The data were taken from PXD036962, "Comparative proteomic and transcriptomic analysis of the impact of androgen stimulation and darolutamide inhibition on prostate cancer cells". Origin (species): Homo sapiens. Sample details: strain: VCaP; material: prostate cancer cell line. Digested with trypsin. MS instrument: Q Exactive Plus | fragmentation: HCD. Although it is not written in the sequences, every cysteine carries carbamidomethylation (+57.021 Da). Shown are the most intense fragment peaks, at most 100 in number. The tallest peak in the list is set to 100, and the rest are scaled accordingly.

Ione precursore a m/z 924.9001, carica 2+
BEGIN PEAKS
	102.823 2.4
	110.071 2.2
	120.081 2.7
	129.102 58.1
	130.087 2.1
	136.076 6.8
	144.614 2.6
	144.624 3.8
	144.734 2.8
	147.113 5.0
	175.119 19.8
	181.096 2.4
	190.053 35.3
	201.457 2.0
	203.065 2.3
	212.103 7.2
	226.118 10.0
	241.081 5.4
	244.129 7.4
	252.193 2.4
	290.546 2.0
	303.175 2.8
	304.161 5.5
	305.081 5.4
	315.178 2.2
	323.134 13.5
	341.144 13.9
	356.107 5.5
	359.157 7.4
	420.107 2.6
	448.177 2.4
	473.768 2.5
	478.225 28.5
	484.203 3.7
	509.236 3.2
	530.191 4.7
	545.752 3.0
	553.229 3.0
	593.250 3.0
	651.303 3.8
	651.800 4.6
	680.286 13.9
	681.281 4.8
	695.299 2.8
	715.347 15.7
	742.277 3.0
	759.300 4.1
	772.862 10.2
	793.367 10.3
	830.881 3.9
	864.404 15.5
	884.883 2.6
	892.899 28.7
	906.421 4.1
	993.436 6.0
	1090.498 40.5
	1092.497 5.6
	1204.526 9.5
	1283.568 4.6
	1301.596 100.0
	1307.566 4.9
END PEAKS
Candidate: (ac)-M(ox)DDKPNPEALSDSSER
Match probability: 0.99
Lower-ranked matches: -
PTMs: acetylation on the N-terminus and oxidation on M1
Elemental formula: C73H117N21O33S
Monoisotopic mass: 1847.7843 Da
Share of listed intensity explained: 74%
Backbone bonds with an ion: 13 of 15
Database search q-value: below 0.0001
Protein: Manganese-dependent ADP-ribose/CDP-alcohol diphosphatase (ADPRM, Q3LIE5)
Protein positions: 1-16
Species: Homo sapiens
Measured neutral mass: 1847.786 Da
Ions assigned: y1 175.119 | b1 190.053 | internal-SD 203.065 | internal-PN 212.103 | b2-CH4SO 241.081 | internal-DK 244.129 | y2 304.161 | b2 305.081 | internal-NPE-H2O 323.134 | internal-NPE 341.144 | b3-CH4SO 356.107 | internal-DDK 359.157 | b3 420.107 | y4 478.225 | b4-CH4SO 484.203 | internal-PNPEA 509.236 | b4-H2O 530.191 | y10^2+ 545.752 | y5 593.250 | y12^2+ 651.303 | y12^2+ 13C 651.800 | y6 680.286 | b6-CH4SO 695.299 | y13^2+ 715.347 | b6-NH3 742.277 | b6 759.300 | y14^2+ 772.862 | y7 793.367 | y8 864.404 | prec-CH4SO^2+ 892.899 | y9 993.436 | y10 1090.498 | y12 1301.596 | b12-CH4SO 1307.566